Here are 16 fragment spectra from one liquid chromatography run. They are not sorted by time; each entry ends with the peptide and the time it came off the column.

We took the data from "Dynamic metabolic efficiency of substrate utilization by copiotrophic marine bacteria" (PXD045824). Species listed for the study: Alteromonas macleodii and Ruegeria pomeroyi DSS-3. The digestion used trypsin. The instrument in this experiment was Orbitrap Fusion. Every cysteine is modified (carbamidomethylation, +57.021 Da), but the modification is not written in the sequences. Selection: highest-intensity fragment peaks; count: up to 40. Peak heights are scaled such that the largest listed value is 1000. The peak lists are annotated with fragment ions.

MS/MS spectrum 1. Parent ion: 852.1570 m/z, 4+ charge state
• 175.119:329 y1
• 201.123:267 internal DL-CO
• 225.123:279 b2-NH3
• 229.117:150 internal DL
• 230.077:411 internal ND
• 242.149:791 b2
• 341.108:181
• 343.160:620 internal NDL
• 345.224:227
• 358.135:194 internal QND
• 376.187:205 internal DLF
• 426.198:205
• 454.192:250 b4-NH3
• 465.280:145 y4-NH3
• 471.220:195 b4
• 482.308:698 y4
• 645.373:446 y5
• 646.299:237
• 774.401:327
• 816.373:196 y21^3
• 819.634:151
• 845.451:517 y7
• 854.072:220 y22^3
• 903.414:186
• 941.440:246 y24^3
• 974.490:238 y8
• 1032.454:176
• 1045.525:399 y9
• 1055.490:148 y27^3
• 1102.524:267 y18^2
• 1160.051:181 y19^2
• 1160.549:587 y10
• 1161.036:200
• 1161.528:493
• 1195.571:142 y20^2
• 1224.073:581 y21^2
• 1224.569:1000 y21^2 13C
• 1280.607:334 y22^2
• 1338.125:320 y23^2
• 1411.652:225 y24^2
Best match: IQNDLFDLGADLCRPEMEKDAEAEYPPLR
Confidence in the match: 0.99
Recorded at 118.4 min

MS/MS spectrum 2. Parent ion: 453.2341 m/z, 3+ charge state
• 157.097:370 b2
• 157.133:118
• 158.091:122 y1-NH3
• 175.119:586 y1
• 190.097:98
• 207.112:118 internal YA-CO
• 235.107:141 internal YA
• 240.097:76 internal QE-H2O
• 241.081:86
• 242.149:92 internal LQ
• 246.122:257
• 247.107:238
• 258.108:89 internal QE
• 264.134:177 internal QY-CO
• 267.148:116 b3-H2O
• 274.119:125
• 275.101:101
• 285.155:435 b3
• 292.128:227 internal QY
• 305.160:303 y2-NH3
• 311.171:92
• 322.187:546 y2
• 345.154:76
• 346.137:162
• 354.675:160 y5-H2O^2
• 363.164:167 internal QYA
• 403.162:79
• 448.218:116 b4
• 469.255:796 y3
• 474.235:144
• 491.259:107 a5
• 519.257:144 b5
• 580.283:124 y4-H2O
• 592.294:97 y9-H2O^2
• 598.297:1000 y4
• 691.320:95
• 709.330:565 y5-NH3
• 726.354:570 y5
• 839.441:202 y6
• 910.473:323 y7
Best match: GVQYALQEFFR
Confidence in the match: 0.99
Recorded at 121.7 min

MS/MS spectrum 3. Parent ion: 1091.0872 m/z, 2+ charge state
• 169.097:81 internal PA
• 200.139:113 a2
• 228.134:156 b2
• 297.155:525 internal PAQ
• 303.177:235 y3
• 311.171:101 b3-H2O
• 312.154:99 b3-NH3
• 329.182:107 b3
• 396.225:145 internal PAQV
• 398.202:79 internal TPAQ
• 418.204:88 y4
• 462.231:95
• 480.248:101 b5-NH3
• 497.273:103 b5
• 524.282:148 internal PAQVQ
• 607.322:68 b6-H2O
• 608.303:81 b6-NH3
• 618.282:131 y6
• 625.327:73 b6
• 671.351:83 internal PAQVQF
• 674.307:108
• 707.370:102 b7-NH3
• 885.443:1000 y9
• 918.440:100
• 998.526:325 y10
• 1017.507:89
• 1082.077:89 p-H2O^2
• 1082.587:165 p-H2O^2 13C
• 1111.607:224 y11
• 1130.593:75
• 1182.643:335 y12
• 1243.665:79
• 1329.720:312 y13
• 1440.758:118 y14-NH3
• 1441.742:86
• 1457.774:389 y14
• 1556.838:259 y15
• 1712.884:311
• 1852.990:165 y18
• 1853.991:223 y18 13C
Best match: QVTPAQVQFALLPAVAEDAGR
Confidence in the match: 0.99
Recorded at 120.4 min

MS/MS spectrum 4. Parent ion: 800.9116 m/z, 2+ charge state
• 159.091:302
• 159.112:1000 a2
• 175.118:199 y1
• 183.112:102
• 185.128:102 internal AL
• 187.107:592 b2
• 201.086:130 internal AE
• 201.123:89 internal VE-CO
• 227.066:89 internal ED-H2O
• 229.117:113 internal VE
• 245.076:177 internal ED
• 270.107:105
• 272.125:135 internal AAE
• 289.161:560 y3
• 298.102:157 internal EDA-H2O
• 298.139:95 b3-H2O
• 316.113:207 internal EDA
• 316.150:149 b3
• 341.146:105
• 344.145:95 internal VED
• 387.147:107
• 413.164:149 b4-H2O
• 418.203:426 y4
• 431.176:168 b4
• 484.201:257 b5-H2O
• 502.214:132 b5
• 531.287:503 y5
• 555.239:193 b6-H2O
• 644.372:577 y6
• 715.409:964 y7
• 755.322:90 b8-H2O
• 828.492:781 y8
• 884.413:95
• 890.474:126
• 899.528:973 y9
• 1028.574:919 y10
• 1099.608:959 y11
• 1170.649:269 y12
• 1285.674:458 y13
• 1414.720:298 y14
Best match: SVEDAAEALALLEGGR
Confidence in the match: 0.99
Recorded at 121.4 min

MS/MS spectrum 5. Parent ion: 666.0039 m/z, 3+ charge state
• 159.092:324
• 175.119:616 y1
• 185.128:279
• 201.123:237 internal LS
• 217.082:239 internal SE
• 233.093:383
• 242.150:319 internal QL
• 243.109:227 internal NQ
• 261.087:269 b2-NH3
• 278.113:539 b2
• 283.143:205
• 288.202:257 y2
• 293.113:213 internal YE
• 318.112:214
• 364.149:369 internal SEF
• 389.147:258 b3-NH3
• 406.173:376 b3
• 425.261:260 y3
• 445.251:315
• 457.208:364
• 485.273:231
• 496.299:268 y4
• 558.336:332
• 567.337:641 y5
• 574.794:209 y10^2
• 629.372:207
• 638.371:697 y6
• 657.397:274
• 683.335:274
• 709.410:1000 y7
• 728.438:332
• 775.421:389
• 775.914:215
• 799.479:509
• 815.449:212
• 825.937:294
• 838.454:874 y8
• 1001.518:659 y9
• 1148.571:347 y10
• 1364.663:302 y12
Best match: YNQLLSEFYEAAAAHLR
Confidence in the match: 0.99
Recorded at 131.5 min

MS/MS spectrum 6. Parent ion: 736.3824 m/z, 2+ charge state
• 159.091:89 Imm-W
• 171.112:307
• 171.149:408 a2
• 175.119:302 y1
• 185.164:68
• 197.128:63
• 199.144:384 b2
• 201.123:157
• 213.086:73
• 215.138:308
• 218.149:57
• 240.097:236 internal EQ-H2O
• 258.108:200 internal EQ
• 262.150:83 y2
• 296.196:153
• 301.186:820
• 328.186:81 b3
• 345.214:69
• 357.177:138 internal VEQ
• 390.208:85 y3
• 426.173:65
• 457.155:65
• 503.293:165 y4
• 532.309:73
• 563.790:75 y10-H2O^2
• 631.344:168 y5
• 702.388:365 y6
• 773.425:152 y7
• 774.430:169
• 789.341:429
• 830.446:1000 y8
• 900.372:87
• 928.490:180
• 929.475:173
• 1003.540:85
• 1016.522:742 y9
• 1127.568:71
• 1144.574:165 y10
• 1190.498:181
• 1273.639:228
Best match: VVEQWGAAQLQSR
Confidence in the match: 0.99
Recorded at 75.6 min

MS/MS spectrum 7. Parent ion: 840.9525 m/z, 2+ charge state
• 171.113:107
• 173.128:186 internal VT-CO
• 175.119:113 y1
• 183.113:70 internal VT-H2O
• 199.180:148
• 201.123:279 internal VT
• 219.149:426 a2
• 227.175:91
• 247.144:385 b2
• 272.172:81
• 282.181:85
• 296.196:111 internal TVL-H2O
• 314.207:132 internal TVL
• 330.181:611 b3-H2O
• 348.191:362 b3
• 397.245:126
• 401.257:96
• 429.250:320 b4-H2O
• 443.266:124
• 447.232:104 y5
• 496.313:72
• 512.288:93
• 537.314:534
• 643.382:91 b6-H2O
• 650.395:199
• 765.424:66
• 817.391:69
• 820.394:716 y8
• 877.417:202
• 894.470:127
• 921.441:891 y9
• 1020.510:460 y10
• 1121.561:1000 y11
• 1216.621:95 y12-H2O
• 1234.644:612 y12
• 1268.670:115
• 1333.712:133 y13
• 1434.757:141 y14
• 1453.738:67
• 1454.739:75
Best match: FVTVLTVTPFEASGGR
Confidence in the match: 0.99
Likely co-fragmented peptide: ILGQFNLEDIPPAPR (2+, m/z 840.46): b2 227.175, y2 272.172, y5 537.314, y6 650.395, y7 765.424, y8 894.470, y11 1268.670, y13 1453.738
Recorded at 112.4 min

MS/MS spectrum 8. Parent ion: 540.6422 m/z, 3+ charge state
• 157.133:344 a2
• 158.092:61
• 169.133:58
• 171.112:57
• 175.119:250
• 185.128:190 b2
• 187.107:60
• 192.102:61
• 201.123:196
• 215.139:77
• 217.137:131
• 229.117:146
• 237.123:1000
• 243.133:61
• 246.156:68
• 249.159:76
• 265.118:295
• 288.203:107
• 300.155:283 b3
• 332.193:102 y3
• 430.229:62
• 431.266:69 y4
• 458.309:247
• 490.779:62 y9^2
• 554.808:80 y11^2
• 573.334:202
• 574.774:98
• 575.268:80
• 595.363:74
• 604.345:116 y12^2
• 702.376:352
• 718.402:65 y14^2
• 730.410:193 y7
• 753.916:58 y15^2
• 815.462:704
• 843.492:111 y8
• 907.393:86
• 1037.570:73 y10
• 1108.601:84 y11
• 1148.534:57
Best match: LADLVAGHLGIEVGQK
Confidence in the match: 0.99
Recorded at 93.4 min

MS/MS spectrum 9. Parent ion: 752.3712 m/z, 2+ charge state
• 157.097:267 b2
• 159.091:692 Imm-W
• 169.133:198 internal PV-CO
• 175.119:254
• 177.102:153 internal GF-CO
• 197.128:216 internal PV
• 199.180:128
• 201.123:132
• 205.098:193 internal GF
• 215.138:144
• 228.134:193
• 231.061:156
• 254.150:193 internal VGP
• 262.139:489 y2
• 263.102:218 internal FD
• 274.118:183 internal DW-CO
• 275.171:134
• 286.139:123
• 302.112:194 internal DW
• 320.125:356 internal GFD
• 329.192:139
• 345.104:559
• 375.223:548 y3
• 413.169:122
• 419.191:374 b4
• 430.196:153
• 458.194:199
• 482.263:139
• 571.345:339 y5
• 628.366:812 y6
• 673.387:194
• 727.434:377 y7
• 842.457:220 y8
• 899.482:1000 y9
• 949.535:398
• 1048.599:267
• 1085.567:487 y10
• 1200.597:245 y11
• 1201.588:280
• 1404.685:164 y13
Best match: VGFDWGDVGPVLDK
Confidence in the match: 0.90
Recorded at 115.6 min

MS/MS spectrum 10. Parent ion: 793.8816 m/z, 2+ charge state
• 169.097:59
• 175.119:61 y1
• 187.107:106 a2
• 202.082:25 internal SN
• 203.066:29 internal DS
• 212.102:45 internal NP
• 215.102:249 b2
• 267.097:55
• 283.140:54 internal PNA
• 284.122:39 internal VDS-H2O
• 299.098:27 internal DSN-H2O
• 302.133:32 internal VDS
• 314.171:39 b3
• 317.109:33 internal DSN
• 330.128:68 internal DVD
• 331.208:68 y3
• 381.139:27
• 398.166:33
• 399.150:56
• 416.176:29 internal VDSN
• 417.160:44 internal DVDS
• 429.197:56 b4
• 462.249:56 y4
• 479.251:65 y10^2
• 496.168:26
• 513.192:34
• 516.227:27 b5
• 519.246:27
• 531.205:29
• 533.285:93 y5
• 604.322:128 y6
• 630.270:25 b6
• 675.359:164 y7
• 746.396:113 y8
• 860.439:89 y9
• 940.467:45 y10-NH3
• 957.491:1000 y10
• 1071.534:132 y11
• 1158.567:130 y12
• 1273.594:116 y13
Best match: VDVDSNPNAAAAMGVR
Confidence in the match: 0.99
Recorded at 69.1 min

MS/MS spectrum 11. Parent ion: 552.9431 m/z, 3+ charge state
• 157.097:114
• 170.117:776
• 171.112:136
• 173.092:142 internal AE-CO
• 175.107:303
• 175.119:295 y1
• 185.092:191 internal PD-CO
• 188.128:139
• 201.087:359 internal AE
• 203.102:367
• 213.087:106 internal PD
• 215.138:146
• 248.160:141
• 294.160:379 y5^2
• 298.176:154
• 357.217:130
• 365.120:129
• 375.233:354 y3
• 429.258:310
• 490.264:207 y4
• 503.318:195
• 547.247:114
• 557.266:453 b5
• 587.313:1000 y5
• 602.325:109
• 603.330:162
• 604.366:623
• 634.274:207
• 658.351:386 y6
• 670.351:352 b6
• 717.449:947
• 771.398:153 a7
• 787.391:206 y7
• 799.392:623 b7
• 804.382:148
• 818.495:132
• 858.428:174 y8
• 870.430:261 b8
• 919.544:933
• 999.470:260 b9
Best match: ARAEELEAEAPDTVR
Confidence in the match: 0.99
Recorded at 59.4 min

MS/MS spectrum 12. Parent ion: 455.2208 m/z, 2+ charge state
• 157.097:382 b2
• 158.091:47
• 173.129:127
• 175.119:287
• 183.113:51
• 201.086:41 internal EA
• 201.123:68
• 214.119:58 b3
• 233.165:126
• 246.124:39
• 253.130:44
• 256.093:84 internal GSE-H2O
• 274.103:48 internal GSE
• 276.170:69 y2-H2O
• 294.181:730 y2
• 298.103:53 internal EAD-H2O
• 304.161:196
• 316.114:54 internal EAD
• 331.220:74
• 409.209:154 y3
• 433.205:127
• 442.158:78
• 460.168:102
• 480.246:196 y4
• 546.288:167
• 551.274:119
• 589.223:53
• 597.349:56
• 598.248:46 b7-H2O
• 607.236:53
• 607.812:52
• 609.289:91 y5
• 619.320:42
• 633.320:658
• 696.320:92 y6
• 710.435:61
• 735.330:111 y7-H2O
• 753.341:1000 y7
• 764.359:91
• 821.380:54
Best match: GVGSEADFK
Confidence in the match: 0.99
Likely co-fragmented peptide: SGMSLEER (2+, m/z 454.71): y1 175.119, y2 304.161, y3 433.205, y4 546.288, y5 633.320, y6 764.359, y7 821.380
Recorded at 47.7 min

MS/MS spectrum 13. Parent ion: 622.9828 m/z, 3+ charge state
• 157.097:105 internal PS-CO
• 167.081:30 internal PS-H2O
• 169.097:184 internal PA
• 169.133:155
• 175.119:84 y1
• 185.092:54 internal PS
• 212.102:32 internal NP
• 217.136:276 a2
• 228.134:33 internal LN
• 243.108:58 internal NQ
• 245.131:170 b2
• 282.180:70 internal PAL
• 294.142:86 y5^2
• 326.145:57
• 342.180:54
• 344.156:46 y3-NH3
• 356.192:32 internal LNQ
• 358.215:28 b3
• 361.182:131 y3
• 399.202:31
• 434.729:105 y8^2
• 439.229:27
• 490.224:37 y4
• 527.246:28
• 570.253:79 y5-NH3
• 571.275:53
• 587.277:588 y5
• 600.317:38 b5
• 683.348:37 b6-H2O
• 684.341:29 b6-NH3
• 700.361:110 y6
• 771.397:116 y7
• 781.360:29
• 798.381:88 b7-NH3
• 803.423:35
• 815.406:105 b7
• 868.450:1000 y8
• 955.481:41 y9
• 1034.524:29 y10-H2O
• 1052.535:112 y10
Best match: IMLNQTNPSPALPEGER
Confidence in the match: 0.99
Recorded at 76.7 min

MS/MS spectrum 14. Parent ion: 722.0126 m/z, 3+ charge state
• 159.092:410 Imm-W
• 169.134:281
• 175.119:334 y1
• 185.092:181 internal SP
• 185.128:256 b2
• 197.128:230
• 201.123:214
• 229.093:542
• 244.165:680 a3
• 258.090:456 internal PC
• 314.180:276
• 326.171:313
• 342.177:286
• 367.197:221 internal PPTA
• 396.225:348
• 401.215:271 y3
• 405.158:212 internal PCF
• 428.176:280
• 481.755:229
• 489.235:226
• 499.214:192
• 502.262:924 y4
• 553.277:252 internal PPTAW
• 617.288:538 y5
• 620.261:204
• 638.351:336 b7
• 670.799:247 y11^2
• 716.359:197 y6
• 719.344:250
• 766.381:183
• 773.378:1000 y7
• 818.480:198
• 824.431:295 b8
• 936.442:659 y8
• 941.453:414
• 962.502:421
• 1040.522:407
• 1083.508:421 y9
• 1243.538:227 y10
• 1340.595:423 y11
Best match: IASPPTAWPCFYGVDTPER
Confidence in the match: 0.99
Likely co-fragmented peptide: GGNLVPSDEQVVITAEHVVTASGNHAQR (4+, m/z 722.12): b3 229.093, b4 342.177, y9 941.453, y10 1040.522
Recorded at 110.2 min

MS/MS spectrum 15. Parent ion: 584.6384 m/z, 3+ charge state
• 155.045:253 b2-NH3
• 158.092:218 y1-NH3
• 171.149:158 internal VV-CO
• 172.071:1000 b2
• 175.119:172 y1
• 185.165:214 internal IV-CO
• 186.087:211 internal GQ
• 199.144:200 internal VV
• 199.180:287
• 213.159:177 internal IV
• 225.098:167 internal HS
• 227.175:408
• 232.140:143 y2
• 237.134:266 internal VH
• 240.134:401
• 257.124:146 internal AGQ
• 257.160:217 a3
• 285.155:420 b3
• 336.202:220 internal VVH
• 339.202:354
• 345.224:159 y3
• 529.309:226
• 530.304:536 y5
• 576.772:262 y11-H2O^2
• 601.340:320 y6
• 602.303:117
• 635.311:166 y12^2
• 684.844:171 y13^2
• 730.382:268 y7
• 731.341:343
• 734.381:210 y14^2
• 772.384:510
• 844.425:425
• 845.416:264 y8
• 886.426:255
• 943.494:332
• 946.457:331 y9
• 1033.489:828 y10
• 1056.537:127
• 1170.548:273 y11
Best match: GNIVVVHSTDEAGQLGR
Confidence in the match: 0.99
Recorded at 65.2 min

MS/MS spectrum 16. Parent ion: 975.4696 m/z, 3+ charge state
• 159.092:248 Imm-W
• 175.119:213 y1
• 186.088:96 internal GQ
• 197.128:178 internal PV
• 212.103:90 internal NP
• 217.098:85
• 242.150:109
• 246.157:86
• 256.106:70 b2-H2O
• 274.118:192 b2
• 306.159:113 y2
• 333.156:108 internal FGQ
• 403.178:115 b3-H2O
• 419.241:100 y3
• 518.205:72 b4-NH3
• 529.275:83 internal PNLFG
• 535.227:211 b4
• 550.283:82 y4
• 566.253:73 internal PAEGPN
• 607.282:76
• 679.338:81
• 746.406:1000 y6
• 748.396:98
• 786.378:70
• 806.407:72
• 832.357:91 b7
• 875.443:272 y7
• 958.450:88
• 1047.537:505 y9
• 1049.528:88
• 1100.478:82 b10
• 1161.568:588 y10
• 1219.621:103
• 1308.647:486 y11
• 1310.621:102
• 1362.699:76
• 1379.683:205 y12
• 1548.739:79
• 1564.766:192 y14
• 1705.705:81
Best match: WSFNPAEGPNLFGQAFNATEPVMLMR
Confidence in the match: 0.99
Recorded at 141.9 min